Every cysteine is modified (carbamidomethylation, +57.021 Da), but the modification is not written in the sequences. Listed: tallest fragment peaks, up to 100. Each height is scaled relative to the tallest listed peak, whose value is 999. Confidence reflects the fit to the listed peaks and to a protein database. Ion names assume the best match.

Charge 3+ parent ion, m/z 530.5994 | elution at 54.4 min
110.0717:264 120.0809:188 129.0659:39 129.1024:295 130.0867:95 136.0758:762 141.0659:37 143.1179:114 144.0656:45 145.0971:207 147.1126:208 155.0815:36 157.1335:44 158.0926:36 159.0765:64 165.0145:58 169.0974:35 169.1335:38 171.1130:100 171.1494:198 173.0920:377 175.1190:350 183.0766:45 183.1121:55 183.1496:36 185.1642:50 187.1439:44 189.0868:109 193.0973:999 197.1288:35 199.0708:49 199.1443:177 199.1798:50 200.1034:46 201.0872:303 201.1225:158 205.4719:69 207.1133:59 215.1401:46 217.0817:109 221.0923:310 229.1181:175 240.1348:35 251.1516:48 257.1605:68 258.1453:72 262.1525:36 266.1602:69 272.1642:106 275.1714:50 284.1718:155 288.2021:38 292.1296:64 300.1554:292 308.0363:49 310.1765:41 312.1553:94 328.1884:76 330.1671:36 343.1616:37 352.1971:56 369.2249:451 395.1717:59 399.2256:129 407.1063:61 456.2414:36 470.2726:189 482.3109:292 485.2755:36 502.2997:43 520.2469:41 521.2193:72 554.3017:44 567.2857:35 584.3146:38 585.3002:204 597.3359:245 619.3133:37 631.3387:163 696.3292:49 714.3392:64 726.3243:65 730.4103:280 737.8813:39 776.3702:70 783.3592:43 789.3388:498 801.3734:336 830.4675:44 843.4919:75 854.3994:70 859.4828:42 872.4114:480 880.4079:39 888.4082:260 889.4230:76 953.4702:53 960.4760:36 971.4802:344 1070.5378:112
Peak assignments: immonium H = 110.0717 | y1-H2O = 129.1024 | y1-NH3 = 130.0867 | immonium Y = 136.0758 | y1 = 147.1126 | a2 = 193.0973 | b2 = 221.0923 | int(VAS-H2O) = 240.1348 | int(VAS) = 258.1453 | y2-H2O = 266.1602 | y2 = 284.1718 | b3 = 292.1296 | int(AEV) = 300.1554 | int(EVV-H2O) = 310.1765 | int(EVV) = 328.1884 | int(AEVV) = 399.2256 | y4 = 470.2726 | y5-H2O = 567.2857 | y5 = 585.3002 | b6 = 619.3133 | y6-H2O = 696.3292 | y6 = 714.3392 | y7-H2O = 783.3592 | y7 = 801.3734 | y8-H2O = 854.3994 | y8 = 872.4114 | y9-H2O = 953.4702 | y9 = 971.4802
Candidates: {"GYAEVVVASEN(+0.98)SVHK": "99%"}
Mods: deamidation on N11
Elemental formula: C69H108N18O25
Mass error: +1.9 ppm
Protein match: Cleavage and polyadenylation specificity factor subunit 7 (CPSF7, Q8N684)
Protein positions: 126-140
Organism: Homo sapiens
Order not fixed by the main ion series: G1-Y2, E4-V6, S12-V13

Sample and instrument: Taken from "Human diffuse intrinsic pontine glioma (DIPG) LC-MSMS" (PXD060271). Taxonomy: Homo sapiens. The enzyme used for digestion was trypsin. Run on Q Exactive HF, fragmented with HCD.